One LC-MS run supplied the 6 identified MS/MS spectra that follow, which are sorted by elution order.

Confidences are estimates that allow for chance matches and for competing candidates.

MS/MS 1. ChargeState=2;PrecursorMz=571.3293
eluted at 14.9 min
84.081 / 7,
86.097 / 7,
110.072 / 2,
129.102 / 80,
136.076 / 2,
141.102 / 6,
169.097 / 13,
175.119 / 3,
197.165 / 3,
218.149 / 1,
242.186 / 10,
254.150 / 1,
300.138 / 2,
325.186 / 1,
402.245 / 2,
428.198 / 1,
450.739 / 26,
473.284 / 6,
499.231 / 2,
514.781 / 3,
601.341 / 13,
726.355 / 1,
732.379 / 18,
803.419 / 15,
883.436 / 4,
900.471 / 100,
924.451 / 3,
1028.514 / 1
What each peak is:
y1 +R	175.12
y3 +IN	402.25
y4 +A	473.28
y5 +Q	601.34
y6 +M	732.38
y7 +A	803.42
y8 +P	900.47
y8++	450.74
y9++ +K	514.78
b2 +LK	242.19
y8-NH3	883.44
int. PA-CO	141.10
int. PA	169.10
int. PAM	300.14
int. PAMQ	428.20
int. PAMQA	499.23
immonium K-NH3	84.08
immonium L/I	86.10
Rank 1: LKPAMQAINR
Probability correct: 99%
Matched intensity: 71% | Protein match: Sulfite reductase [NADPH] subunit beta (SMACR_07163, A0A8S8ZTY8) | Precursor neutral mass: 1140.644 Da

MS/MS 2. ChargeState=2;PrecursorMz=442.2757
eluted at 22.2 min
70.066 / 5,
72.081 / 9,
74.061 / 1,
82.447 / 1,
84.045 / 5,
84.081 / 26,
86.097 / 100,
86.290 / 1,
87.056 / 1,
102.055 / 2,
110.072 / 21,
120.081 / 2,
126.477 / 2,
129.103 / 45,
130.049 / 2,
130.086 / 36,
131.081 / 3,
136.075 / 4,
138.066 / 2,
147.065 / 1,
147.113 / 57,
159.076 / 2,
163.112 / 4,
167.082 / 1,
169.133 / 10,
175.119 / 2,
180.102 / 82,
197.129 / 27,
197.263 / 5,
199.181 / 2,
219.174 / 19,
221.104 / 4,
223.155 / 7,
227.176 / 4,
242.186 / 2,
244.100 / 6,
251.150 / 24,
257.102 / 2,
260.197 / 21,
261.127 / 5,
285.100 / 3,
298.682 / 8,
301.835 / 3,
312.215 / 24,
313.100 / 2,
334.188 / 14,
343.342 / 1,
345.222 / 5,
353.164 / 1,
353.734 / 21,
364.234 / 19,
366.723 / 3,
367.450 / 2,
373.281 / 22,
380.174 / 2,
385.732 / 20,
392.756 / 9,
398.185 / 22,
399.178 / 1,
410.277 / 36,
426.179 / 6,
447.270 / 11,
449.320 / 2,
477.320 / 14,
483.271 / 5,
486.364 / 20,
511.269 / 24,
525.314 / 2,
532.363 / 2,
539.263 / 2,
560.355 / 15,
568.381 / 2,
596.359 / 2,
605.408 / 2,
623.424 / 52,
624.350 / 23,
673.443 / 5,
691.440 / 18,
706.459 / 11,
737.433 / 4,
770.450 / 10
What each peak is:
y1 +K	147.11
y2 +L	260.20
y3 +L	373.28
y4 +L	486.36
y5 +H	623.42
y5++	312.22
y6++ +M(+15.99)	385.73
b2 +LM(+15.99)	261.13
b3 +H	398.19
b4 +L	511.27
b5 +L	624.35
b6 +L	737.43
y1-H2O	129.10
y1-NH3	130.09
y2-H2O	242.19
y6-CH4SO	706.46
y6-CH4SO++	353.73
b2-CH4SO	197.13
b3-CH4SO	334.19
b3-H2O	380.17
b4-CH4SO	447.27
b5-CH4SO	560.36
b6-CH4SO	673.44
a4	483.27
a5	596.36
precursor-CH4SO++	410.28
int. LL-CO	199.18
int. HL-CO	223.16
int. LL	227.18
int. HL	251.15
int. M(+15.99)H	285.10
int. HLL	364.23
int. HLLL	477.32
immonium K-NH3	84.08
immonium L/I	86.10
immonium H	110.07
Rank 1: LM(+15.99)HLLLK
Probability correct: 99%
Matched intensity: 74% | Precursor neutral mass: 882.537 Da

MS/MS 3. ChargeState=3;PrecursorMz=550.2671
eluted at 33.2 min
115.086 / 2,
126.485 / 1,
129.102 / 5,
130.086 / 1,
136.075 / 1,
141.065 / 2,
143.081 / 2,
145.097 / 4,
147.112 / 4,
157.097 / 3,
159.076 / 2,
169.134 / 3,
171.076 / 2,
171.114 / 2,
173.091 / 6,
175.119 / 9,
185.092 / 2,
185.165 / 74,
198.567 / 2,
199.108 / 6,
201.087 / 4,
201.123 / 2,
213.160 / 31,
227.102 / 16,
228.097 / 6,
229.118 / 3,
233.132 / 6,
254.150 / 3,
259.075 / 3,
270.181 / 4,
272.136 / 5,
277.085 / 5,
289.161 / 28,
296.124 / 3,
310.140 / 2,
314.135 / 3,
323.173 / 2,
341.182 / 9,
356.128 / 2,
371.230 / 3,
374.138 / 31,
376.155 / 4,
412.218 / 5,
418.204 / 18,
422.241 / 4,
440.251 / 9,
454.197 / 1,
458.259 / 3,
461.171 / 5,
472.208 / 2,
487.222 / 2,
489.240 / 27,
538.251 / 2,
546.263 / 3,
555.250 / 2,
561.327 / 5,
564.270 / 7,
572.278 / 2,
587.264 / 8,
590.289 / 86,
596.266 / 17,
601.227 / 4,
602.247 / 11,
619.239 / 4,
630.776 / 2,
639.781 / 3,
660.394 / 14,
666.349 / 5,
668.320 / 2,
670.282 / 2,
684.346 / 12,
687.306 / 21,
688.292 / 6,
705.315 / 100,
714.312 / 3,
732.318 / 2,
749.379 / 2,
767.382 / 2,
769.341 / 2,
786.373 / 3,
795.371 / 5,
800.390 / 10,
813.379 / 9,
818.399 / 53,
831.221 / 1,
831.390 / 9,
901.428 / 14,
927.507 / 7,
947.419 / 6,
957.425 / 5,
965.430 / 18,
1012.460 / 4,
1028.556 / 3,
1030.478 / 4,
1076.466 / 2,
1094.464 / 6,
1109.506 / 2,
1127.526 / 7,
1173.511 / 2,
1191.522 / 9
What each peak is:
y1 +R	175.12
y2 +N	289.16
y3 +E	418.20
y4 +A	489.24
y5 +T	590.29
y6 +D	705.32
y7 +I	818.40
y8 +M(+15.99)	965.43
y9 +E	1094.46
y10 +P	1191.52
y10++	596.27
y11++ +S	639.78
b2 +VL	213.16
b3 +G	270.18
b4 +T	371.23
b5 +S	458.26
b7 +PE	684.35
b8 +M(+15.99)	831.39
y2-NH3	272.14
y4-NH3	472.21
y5-H2O	572.28
y6-H2O	687.31
y6-NH3	688.29
y7-H2O	800.39
y8-H2O	947.42
y9-CH4SO	1030.48
y9-H2O	1076.47
y10-CH4SO	1127.53
y10-H2O	1173.51
y10-CH4SO++	564.27
y10-H2O++	587.26
y11-H2O++	630.78
b5-H2O	440.25
b7-H2O	666.35
b8-H2O	813.38
a2	185.17
int. GT-H2O	141.07
int. TA-CO	145.10
int. SP-CO	157.10
int. GT	159.08
int. LG	171.11
int. TA	173.09
int. SP	185.09
int. PE-CO	199.11
int. AE	201.09
int. ID-CO	201.12
int. PE	227.10
int. ID	229.12
int. EM(+15.99)-H2O	259.08
int. EM(+15.99)	277.09
int. SPE-H2O	296.12
int. SPE	314.14
int. PEM(+15.99)-H2O	356.13
int. PEM(+15.99)	374.14
int. M(+15.99)ID	376.16
int. SPEM(+15.99)	461.17
int. PEM(+15.99)I	487.22
int. PEM(+15.99)ID	602.25
Rank 1: VLGTSPEM(+15.99)IDTAENR
Probability correct: 99%
Matched intensity: 83% | Protein match: Pyrimidine-specific carbamoyl phosphate synthase-aspartate carbamoyl transferase (SMACR_00930, A0A8S8ZWV7) | Precursor neutral mass: 1647.779 Da

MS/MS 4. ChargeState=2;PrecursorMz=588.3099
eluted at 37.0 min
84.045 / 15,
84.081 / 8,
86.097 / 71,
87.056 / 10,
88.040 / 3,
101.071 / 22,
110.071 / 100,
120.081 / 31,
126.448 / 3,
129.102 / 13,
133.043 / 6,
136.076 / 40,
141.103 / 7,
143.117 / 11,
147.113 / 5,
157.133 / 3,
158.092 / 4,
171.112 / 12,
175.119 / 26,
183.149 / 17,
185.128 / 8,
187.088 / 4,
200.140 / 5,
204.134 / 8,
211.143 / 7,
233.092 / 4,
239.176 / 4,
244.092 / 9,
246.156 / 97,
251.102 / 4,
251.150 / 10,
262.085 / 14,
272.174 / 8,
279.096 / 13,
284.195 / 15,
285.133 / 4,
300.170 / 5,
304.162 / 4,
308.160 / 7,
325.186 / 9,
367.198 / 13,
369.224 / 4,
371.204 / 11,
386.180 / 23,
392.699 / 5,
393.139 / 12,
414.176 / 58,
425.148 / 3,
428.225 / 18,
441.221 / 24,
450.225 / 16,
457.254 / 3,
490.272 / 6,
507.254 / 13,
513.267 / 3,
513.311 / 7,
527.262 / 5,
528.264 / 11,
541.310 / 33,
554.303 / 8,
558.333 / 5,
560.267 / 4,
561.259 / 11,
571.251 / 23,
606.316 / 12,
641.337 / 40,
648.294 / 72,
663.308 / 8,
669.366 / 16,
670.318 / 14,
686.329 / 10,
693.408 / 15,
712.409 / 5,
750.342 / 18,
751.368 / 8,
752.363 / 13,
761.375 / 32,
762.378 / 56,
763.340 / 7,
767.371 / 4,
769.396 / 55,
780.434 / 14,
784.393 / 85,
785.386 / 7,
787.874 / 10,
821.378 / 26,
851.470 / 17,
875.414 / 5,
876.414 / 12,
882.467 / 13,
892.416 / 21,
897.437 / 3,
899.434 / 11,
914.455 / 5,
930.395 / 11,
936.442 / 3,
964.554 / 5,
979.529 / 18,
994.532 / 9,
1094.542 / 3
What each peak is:
y1 +K	147.11
y2 +G	204.13
y6	663.31
y7 +S	750.34
y8 +A	821.38
y9 +A	892.42
b2 +GL	171.11
b3 +L	284.20
y1-H2O	129.10
a2	143.12
immonium E-H2O	84.05
immonium K-NH3	84.08
immonium L/I	86.10
immonium C(cam)	133.04
Rank 1: GLLAASGC(+57.02)LEGK
Probability correct: 90%
Matched intensity: 15% | Protein match: Uncharacterized protein (SMACR_06385, A0A8S8ZIQ0) | Precursor neutral mass: 1174.605 Da
Likely interfering peptide: RVDGLQDPLQSIHER [z=3] - y1 175.12, y2 304.16, b3 371.20, b4 428.23, y3 441.22, b5 541.31, y4 554.30, y5 641.34, b6 669.37, y6 769.40, b7 784.39, y8 979.53, b9 994.53

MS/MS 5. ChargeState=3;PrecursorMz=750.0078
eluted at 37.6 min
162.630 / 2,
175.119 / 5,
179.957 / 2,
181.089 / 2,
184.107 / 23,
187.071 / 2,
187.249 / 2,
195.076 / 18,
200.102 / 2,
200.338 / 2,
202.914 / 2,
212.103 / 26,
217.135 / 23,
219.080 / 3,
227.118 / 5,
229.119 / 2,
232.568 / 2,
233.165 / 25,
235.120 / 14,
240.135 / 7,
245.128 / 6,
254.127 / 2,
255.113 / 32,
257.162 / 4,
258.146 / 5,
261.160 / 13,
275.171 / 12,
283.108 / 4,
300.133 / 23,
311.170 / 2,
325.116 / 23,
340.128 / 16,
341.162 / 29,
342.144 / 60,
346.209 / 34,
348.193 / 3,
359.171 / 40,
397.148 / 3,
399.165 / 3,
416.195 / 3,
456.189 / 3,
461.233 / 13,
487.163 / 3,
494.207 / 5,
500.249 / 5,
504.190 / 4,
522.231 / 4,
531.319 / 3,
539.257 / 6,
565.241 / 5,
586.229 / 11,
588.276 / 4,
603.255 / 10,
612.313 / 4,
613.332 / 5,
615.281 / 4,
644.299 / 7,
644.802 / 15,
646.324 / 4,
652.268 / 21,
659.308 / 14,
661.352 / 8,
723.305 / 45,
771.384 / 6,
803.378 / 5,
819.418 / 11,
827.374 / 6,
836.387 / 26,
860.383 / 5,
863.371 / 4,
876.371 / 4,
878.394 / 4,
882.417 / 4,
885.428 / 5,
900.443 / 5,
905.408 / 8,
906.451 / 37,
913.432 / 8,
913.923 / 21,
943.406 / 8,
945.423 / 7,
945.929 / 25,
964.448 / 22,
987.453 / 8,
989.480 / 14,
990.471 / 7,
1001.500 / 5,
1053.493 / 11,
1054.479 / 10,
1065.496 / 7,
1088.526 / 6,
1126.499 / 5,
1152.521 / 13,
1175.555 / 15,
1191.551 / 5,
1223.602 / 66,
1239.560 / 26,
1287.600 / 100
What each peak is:
y2 +QK	275.17
y3 +A	346.21
y4 +D	461.23
y6 +SL	661.35
y8 +GT	819.42
y9 +S	906.45
y10 +M(+15.99)	1053.49
y12 +PH	1287.60
y12++	644.30
y19++	945.42
b2 +NP	212.10
b3 +F	359.17
b4 +G	416.20
y2-H2O	257.16
y2-NH3	258.15
y12-CH4SO	1223.60
y19-CH4SO++	913.43
b2-NH3	195.08
b3-H2O	341.16
b3-NH3	342.14
b4-NH3	399.17
b5-NH3	456.19
b10-H2O	943.41
a2	184.11
Rank 1: NPFGGGNAM(+15.99)VPHM(+15.99)SGTSLDAQK
Probability correct: 99%
Matched intensity: 44% | Protein match: Formate dehydrogenase (SMACR_02657, A0A8S9A2M9) | Precursor neutral mass: 2247.002 Da

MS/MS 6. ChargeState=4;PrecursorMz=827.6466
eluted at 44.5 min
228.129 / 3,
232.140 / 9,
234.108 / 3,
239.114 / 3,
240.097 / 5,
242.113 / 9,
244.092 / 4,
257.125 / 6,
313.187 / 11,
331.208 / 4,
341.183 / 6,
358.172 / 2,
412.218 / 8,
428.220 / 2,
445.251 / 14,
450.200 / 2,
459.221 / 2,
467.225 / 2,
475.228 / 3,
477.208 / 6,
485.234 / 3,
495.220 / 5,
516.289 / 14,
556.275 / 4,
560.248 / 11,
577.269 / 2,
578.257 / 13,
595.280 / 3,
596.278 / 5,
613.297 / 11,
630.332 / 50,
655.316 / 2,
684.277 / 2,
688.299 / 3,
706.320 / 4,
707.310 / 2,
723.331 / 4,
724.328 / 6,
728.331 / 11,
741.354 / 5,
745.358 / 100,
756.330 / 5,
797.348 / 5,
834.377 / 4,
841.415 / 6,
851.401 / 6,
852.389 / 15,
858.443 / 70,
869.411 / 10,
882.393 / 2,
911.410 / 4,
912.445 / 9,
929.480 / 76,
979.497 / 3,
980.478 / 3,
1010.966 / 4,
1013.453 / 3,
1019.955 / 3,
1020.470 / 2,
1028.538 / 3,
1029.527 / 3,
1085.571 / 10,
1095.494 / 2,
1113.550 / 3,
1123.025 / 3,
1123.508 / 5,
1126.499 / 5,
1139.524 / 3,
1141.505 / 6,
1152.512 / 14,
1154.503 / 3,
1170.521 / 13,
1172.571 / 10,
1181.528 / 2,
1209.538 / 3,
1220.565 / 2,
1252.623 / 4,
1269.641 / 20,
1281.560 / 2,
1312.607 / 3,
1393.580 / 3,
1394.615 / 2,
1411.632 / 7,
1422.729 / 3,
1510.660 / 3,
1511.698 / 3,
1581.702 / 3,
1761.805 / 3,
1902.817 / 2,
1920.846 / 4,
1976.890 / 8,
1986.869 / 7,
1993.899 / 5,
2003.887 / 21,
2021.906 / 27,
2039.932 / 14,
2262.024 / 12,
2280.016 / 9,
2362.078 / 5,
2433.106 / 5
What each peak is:
y2 +GR	232.14
y3 +V	331.21
y4 +N	445.25
y5 +A	516.29
y6 +N	630.33
y7 +D	745.36
y8 +I	858.44
y9 +A	929.48
y10 +V	1028.54
y11 +G	1085.57
b2 +QQ	257.13
b6	613.30
b7 +Q	741.35
b8 +Q	869.41
b19++	1019.96
b22 +PSG	2280.02
y7-NH3	728.33
y8-NH3	841.42
y9-NH3	912.45
y13-NH3	1252.62
b2-H2O	239.11
b2-NH3	240.10
b5-NH3	495.22
b6-H2O	595.28
b7-NH3	724.33
b8-H2O	851.40
b8-NH3	852.39
b16-H2O	1761.81
b18-NH3	1920.85
b19-NH3	2021.91
b19-H2O++	1010.97
b22-H2O	2262.02
b23-NH3	2362.08
b23-NH3++	1181.53
b24-NH3	2433.11
int. PSG	242.11
int. PSGV	341.18
int. TQQ	358.17
int. PSGVA	412.22
int. TTQQ	459.22
int. PTTQQ	556.28
int. PGDYNH	684.28
Rank 1: QQGPTTQQPGDYNHLNTGTPSGVAIDNANVGR
Probability correct: 90%
Matched intensity: 65% | Protein match: Uncharacterized protein (SMACR_06091, A0A8S8ZSS7) | Precursor neutral mass: 3306.557 Da

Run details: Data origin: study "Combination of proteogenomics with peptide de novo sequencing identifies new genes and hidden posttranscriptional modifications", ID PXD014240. The sample was prepared from Sordaria macrospora. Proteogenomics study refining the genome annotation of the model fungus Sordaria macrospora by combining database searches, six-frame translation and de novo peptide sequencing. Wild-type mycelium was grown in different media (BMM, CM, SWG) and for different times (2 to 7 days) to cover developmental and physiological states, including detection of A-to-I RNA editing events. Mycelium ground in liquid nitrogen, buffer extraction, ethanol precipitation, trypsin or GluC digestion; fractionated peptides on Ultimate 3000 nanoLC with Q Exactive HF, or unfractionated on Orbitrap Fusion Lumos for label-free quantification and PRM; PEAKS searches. Sample details: strain: R19027 (wild type); genotype: wild type; genome: PRJNA391581; material: mycelium; time: 7 days; medium: BMM liquid medium; method: trypsin digestion, pH 8. Proteins were cut into peptides with trypsin.